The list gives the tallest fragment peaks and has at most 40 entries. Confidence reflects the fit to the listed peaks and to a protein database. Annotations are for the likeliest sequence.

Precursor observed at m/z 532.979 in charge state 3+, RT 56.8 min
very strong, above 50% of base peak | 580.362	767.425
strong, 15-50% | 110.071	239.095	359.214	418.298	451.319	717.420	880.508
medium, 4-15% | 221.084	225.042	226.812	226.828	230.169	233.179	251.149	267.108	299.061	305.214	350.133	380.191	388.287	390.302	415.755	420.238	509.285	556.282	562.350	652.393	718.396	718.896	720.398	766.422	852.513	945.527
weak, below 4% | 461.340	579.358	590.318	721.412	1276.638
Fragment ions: 451.319 -> y1, 580.362 -> y2, 717.420 -> y3, 359.214 -> y3^2+, 415.755 -> y4^2+, 945.527 -> y5, 590.318 -> y7^2+, 418.298 -> b1, 652.393 -> b3, 767.425 -> b4, 880.508 -> b5, 509.285 -> b6^2+, 562.350 -> y2-H2O, 390.302 -> a1, 852.513 -> a5, 251.149 -> int(LH), 267.108 -> int(HE), 350.133 -> int(YAD), 380.191 -> int(LHE), 110.071 -> imm. H, 305.214 -> whole tag
Rank 1: [TMTpro]-LYADLHEK[TMTpro] (99%)
Chemical formula: C61[13C]14H119N13[15N]4O20
Calculated mass: 1595.9168 Da
Explained intensity: 77%
Observed mass: 1595.915 Da
Residues the ladder does not order: Y2-A3

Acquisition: organism=Bdellovibrio bacteriovorus HD100. Recorded for this sample: strain: HD100 and K-12 MG1655; material: cell pellet; genotype: wild type; medium: Ca/HEPES buffer. Peptides were produced with trypsin as the protease. Data were collected on Orbitrap Fusion Lumos.